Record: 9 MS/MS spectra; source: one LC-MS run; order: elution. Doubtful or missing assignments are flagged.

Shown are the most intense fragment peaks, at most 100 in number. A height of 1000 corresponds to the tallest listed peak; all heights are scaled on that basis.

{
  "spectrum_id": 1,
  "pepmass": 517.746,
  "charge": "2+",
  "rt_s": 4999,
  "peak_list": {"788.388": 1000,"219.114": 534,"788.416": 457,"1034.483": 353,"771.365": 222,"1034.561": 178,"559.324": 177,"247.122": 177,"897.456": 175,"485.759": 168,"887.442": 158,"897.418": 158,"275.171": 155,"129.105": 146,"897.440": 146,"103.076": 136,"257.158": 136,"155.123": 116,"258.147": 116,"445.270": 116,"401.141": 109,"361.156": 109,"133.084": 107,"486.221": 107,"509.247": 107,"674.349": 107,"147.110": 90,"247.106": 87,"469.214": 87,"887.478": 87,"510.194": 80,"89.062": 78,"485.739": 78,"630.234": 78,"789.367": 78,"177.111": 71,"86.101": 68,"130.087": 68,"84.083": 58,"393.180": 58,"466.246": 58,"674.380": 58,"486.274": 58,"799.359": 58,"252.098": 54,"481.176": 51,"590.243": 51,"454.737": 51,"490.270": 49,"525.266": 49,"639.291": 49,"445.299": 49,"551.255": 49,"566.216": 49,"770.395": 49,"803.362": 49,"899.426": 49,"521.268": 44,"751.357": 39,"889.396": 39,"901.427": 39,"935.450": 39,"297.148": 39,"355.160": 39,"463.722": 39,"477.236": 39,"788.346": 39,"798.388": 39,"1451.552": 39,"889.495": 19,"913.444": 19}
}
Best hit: M(+15.99)VNDNGLQK - very strong, 99%
Interpreted peaks: 130.087 y1-NH3; 147.110 y1; 219.114 a2; 247.106 b2; 257.158 y2-H2O; 258.147 y2-NH3; 275.171 y2; 361.156 b3; 401.141 NDNG internal; 445.270 y4; 509.247 parent-NH3++; 559.324 y5; 674.349 y6; 771.365 y7-NH3; 788.388 y7; 887.442 y8

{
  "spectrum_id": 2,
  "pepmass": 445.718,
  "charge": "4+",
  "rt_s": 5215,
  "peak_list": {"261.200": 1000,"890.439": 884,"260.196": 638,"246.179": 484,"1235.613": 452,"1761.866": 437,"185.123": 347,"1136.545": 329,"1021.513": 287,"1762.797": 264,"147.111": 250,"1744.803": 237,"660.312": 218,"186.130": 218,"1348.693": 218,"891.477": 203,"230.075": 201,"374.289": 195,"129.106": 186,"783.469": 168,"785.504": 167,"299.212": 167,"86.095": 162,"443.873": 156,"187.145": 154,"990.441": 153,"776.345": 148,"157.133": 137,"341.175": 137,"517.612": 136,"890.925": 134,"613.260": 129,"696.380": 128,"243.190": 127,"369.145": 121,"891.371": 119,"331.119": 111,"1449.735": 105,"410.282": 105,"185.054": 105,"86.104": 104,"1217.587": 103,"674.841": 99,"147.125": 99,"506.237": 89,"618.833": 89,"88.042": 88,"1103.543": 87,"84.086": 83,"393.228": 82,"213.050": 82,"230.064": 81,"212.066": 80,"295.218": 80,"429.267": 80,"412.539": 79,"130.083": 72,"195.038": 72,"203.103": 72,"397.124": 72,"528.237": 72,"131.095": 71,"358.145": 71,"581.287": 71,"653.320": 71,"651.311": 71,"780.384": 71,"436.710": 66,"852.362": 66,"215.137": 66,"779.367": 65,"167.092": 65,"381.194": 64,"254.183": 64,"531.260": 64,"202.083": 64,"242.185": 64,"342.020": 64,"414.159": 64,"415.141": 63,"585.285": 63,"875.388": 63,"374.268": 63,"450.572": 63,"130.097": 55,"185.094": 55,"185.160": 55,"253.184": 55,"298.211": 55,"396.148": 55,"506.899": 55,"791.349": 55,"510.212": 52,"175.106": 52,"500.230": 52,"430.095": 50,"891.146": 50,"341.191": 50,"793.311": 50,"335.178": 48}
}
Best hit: DNTTIVDGK(+57.02)GHSHDVK - very weak, 35%; or DNTTIVDGKGH(+57.02)SHDVK - very weak, 30%
Interpreted peaks (top candidate): 86.095 immonium L/I; 130.083 y1-NH3; 147.111 y1; 202.083 a2; 212.066 b2-H2O; 213.050 b2-NH3; 230.075 b2; 246.179 y2; 331.119 b3; 341.175 y9+++; 381.194 y7-H2O++; 412.539 y11+++; 414.159 b4-H2O; 415.141 b4-NH3; 528.237 b5-NH3; 585.285 y5; 674.841 y12++; 779.367 y7; 1021.513 y9; 1136.545 y10; 1217.587 y11-H2O; 1235.613 y11; 1348.693 y12; 1449.735 y13

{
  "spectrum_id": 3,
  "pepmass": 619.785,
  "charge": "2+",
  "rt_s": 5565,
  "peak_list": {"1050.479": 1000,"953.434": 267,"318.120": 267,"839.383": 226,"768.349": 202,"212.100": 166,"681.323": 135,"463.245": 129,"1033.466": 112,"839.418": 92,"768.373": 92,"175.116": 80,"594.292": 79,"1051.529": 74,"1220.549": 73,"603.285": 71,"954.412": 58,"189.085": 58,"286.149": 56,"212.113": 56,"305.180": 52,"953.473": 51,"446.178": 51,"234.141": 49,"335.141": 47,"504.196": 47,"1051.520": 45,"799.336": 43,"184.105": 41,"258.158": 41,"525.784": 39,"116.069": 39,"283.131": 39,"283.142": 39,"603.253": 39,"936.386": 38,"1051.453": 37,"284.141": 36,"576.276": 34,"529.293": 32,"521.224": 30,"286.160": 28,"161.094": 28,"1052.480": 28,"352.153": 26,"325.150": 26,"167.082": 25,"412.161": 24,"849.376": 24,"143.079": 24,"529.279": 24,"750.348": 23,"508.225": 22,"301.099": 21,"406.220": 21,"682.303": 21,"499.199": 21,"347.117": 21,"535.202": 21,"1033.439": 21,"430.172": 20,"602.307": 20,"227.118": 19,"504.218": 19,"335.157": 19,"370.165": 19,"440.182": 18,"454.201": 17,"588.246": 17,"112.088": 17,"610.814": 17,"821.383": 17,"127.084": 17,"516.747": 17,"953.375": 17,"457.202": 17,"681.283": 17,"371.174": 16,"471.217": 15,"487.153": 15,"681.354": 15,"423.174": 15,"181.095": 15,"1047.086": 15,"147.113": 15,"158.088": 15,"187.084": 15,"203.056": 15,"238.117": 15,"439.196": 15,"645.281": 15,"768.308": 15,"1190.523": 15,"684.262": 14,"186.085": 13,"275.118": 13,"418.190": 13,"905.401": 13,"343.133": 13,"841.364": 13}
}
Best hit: (+57.02)-SAPSASSMGTASK - moderate, 75%
Interpreted peaks: 147.113 y1; 234.141 y2; 305.180 y3; 406.220 y4; 463.245 y5; 471.217 b5; 576.276 y6-H2O; 594.292 y6; 645.281 b7; 681.323 y7; 750.348 y8-H2O; 768.349 y8; 821.383 y9-H2O; 839.383 y9

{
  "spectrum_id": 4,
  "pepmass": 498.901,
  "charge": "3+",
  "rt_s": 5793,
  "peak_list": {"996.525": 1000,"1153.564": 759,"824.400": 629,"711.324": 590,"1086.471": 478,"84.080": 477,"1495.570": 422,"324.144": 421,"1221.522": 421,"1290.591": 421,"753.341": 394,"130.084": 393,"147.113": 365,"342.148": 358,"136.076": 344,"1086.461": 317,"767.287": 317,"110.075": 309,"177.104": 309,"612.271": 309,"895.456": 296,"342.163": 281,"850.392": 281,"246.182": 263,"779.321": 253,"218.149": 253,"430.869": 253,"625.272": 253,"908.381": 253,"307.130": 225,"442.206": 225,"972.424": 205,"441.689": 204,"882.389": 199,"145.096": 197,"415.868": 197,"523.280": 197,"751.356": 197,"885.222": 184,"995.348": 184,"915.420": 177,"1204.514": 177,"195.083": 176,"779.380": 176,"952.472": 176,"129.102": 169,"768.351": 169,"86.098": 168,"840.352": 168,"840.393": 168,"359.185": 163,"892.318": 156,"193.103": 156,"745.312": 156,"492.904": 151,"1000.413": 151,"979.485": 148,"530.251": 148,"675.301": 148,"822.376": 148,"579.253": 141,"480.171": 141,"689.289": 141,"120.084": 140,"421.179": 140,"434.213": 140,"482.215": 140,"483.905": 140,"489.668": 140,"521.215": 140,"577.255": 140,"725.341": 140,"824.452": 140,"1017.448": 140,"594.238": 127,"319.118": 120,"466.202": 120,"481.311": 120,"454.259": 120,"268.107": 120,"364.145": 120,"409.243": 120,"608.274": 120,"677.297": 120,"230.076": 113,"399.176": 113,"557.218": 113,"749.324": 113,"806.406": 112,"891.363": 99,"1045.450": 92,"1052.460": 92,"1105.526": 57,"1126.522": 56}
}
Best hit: GFHGAK(+57.02)SDDNYVK - weak, 50%; or (+57.02)-GFHGAKSDDNYVK - very weak, 10%; or GFH(+57.02)GAKSDDNYVK - very weak, 10%
Interpreted peaks (top candidate): 84.080 immonium K-NH3; 120.084 immonium F; 129.102 y1-H2O; 130.084 y1-NH3; 136.076 immonium Y; 147.113 y1; 177.104 a2; 246.182 y2; 324.144 b3-H2O; 342.163 b3; 399.176 b4; 409.243 y3; 492.904 parent-H2O+++; 523.280 y4; 625.272 b11++; 725.341 b7-NH3; 753.341 y6; 822.376 y7-H2O; 840.352 b8-NH3; 972.424 b9; 1086.461 b10; 1153.564 y10; 1290.591 y11

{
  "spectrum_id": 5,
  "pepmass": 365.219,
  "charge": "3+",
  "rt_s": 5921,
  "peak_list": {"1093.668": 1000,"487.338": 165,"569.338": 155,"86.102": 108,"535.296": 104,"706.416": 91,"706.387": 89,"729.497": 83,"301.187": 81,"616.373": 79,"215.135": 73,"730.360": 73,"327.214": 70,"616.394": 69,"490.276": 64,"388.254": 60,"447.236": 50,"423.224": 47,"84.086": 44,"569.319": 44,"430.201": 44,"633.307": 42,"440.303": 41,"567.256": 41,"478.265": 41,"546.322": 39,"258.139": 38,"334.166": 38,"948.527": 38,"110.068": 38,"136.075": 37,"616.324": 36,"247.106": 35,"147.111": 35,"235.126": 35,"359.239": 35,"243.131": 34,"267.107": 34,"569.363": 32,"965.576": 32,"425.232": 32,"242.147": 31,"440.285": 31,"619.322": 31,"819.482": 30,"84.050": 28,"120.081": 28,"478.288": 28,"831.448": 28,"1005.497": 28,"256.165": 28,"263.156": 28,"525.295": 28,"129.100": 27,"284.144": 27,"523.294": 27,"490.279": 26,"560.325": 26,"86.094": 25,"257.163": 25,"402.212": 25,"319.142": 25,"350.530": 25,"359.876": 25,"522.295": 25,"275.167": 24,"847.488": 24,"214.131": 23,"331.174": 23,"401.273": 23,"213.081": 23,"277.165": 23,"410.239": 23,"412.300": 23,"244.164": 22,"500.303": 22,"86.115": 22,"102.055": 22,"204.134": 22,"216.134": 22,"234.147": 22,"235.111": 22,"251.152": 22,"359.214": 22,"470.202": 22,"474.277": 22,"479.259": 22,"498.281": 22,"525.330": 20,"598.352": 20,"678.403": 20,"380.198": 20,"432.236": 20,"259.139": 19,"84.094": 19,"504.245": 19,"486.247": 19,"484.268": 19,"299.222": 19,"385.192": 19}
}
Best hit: (+57.02)-RILEHIQK - moderate, 80%
Interpreted peaks: 86.094 immonium L/I; 102.055 immonium E; 110.068 immonium H; 147.111 y1; 214.131 b1; 263.156 y4++; 275.167 y2; 299.222 a2; 327.214 b2; 359.214 parent-H2O+++; 388.254 y3; 410.239 b6++; 412.300 a3; 440.303 b3; 474.277 b7++; 569.338 b4; 678.403 a5; 706.387 b5; 819.482 b6

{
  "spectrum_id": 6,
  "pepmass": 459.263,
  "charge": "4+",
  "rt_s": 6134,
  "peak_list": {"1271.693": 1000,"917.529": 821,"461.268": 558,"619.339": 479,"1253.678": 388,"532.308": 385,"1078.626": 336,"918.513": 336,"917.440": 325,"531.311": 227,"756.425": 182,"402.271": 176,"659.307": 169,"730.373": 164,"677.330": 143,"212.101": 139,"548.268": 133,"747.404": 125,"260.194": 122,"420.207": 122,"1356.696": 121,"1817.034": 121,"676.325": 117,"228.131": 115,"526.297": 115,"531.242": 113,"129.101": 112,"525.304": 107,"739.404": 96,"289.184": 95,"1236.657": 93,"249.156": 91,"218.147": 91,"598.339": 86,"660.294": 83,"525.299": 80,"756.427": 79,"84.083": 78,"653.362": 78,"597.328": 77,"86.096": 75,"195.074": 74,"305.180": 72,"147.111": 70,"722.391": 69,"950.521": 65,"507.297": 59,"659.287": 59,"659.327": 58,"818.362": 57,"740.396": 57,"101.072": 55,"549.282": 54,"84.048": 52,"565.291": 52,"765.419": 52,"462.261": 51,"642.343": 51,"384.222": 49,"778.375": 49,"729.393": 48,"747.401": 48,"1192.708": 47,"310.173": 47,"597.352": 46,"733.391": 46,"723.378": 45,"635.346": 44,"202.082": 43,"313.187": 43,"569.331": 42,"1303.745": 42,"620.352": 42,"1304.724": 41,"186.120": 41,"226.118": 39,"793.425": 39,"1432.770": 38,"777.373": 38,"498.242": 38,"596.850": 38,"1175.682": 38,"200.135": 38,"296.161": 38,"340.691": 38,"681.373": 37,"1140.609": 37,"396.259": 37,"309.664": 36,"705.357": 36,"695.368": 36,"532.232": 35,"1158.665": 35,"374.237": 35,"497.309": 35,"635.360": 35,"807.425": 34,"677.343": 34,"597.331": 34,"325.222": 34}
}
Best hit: KPVKPVK(+57.02)EDPQELAAK - very weak, 10%; or KPVK(+57.02)PVKEDPQELAAK - very weak, 10%; or KPVKPVKE(+57.02)DPQELAAK - very weak, 5%; or KPVKPVKED(+57.02)PQELAAK - very weak, 5%
Interpreted peaks (top candidate): 86.096 immonium L/I; 101.072 immonium Q; 129.101 y1-H2O; 147.111 y1; 218.147 y2; 289.184 y3; 325.222 b3; 402.271 y4; 531.311 y5; 569.331 y15+++; 642.343 y6-NH3; 739.404 y7-NH3; 756.425 y7; 917.529 parent++; 1078.626 b9; 1158.665 b10-NH3; 1175.682 b10; 1303.745 b11; 1432.770 b12

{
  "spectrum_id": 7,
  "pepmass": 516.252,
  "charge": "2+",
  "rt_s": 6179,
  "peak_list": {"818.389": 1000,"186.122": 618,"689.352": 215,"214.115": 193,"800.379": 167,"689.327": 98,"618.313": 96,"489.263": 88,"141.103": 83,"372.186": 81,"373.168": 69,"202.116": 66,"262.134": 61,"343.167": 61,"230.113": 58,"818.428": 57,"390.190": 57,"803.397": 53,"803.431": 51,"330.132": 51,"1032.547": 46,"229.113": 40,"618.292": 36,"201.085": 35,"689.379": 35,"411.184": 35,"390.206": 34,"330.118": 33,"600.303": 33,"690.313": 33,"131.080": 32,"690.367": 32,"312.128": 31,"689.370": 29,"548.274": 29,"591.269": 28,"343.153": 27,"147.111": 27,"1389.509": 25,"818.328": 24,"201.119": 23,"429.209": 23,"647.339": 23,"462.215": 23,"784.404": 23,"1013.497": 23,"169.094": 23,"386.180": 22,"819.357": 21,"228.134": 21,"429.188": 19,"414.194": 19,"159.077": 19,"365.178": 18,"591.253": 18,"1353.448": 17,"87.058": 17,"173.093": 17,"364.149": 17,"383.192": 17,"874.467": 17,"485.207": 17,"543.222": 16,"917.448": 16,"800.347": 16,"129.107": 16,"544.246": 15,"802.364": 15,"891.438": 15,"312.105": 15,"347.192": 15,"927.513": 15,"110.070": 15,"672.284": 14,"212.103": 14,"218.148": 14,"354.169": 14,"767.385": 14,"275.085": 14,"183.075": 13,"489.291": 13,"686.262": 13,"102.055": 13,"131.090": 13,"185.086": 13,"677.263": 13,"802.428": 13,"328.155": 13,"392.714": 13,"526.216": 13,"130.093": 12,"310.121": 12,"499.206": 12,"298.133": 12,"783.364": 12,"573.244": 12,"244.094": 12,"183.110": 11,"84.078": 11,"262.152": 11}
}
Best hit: (+57.02)-GVEAEVQDK - moderate, 80%
Interpreted peaks: 102.055 immonium E; 147.111 y1; 173.093 EA-CO internal; 183.075 EA-H2O internal; 186.122 a2; 201.085 EA internal; 214.115 b2; 228.134 VQ internal; 244.094 QD internal; 343.167 b3; 372.186 y3-H2O; 373.168 y3-NH3; 390.206 y3; 414.194 b4; 489.263 y4; 600.303 y5-H2O; 618.313 y5; 689.352 y6; 800.379 y7-H2O; 818.389 y7; 917.448 y8

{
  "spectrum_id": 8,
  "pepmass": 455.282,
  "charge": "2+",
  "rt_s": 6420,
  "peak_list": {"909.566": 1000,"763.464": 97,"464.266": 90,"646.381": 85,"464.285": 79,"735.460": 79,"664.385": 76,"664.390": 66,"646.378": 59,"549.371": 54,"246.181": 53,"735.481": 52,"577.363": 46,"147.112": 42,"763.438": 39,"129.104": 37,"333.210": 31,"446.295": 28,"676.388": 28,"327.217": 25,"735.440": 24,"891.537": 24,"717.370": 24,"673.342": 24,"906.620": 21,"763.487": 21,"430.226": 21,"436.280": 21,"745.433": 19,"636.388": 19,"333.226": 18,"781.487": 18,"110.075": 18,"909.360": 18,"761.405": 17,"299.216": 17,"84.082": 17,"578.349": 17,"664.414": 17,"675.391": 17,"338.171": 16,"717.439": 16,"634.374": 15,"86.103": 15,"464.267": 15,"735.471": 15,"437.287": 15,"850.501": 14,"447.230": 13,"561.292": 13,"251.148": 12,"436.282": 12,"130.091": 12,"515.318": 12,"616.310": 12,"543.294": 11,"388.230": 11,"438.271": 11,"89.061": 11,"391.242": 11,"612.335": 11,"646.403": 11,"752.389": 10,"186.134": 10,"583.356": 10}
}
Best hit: (+57.02)-RLHLSVK - weak, 50%
Interpreted peaks: 129.104 y1-H2O; 147.112 y1; 186.134 a1; 246.181 y2; 299.216 a2; 327.217 b2; 333.210 y3; 436.280 a3; 446.295 y4; 464.267 b3; 577.363 b4; 583.356 y5; 646.378 b5-H2O; 664.390 b5; 735.460 a6; 745.433 b6-H2O; 763.464 b6; 909.566 parent

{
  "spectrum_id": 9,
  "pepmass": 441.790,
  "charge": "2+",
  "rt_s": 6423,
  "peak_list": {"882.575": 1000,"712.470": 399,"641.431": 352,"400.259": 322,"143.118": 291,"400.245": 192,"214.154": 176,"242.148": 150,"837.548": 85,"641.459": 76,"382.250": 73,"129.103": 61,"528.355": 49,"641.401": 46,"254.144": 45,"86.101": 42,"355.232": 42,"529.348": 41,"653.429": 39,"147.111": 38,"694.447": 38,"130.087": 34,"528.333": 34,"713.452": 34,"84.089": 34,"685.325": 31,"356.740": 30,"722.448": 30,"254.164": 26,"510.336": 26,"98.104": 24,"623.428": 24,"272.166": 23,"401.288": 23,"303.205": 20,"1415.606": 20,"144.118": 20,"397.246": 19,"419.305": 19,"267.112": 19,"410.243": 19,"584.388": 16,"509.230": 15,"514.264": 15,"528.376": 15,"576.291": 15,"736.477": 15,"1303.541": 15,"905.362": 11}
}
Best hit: (+57.02)-IALKPGVK - moderate, 80%
Interpreted peaks: 129.103 y1-H2O; 130.087 y1-NH3; 143.118 a1; 147.111 y1; 214.154 a2; 242.148 b2; 303.205 y3; 355.232 b3; 356.740 y7++; 400.259 y4; 528.355 y5; 641.431 y6; 712.470 y7; 736.477 b7; 882.575 parent

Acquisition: Sample details: organism: Helicobacter pylori. The proteins underwent trypsin digestion.